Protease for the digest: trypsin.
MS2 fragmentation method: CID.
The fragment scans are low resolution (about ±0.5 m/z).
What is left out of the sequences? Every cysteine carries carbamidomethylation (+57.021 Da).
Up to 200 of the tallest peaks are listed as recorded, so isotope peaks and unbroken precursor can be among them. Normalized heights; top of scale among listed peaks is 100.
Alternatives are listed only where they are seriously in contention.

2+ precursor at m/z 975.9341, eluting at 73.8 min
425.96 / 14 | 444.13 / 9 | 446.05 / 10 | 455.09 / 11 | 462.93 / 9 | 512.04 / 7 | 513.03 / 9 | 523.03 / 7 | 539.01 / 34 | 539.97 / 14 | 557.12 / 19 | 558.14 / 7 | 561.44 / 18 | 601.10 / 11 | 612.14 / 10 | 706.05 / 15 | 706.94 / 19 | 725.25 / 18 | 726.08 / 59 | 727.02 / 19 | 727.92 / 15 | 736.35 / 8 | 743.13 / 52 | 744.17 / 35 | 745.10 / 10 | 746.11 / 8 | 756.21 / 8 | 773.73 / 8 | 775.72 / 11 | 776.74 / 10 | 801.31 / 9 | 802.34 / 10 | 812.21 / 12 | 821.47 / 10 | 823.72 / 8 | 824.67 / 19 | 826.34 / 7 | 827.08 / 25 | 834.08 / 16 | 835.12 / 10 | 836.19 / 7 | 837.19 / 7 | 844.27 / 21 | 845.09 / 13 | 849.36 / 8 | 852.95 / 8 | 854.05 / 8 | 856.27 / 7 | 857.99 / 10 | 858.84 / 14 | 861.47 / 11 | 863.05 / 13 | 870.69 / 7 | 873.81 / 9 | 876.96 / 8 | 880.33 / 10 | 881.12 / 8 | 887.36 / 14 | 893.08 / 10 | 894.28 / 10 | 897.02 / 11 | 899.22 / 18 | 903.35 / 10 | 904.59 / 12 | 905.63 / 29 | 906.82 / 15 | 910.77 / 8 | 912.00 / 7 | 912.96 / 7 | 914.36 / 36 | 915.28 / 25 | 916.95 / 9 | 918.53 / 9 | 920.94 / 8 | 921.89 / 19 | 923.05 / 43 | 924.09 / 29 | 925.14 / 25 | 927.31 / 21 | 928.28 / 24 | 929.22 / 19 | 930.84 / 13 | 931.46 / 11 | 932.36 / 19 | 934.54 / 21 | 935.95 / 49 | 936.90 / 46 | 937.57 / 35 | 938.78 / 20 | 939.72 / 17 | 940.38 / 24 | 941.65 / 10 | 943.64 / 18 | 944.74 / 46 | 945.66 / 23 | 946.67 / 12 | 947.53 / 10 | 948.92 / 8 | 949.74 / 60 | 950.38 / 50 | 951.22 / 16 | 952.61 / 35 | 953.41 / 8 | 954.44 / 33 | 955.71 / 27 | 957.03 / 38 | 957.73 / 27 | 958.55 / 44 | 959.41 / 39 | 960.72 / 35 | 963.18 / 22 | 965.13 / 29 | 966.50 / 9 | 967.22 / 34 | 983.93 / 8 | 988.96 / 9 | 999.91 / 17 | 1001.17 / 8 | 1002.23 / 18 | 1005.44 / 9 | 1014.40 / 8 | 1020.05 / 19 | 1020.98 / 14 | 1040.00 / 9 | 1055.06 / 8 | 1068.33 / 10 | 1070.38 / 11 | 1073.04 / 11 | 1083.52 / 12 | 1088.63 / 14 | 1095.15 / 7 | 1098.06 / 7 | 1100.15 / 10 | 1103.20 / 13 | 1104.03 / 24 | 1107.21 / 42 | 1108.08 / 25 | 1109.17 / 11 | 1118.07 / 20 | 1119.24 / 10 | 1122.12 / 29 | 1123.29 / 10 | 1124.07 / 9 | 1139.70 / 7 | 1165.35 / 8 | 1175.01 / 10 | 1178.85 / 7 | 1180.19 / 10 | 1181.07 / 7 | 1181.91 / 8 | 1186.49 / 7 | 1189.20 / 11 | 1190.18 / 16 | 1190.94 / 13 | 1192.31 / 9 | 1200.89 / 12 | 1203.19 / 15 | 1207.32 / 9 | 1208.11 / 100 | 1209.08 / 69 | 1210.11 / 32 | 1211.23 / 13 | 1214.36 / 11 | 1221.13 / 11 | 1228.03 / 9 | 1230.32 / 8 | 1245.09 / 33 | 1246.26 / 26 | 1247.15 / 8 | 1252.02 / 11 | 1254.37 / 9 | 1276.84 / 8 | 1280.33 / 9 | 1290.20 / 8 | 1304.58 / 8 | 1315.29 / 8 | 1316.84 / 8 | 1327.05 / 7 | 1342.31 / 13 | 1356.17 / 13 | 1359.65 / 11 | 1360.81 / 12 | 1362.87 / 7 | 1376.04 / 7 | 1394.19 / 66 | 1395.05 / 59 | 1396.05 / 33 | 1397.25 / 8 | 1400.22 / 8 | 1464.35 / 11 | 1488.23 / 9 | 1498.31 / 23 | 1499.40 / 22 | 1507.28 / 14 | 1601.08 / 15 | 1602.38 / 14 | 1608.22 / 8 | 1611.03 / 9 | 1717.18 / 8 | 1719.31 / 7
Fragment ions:
- 462.93: y4
- 706.05: y6
- 834.08: y7
- 1020.05: y9
- 1107.21: y10
- 1208.11: y11
- 1394.19: y12
- 1507.28: y13
- 557.12: b5
- 743.13: b6
- 844.27: b7
- 1245.09: b11
- 425.96: b4-H2O
- 539.01: b5-H2O
- 726.08: b6-NH3
- 827.08: b7-NH3
- 1342.31: b12-H2O
- 558.14: b5 iso1
- 727.02: b6-NH3 iso1
- 835.12: y7 iso1
- 845.09: b7 iso1
- 1020.98: y9 iso1
- 1108.08: y10 iso1
- 1209.08: y11 iso1
- 1246.26: b11 iso1
- 1395.05: y12 iso1
Peptide call: DNLTLWTSDAQDQLDES, almost certain, 99%
Formula: C81H123N21O35; Error: +2.4 ppm; Explained intensity: 23%; Precursor neutral mass: 1949.854 Da; Order not fixed by the main ion series: D1-T4, D9-A10, D12-Q13, L14-S17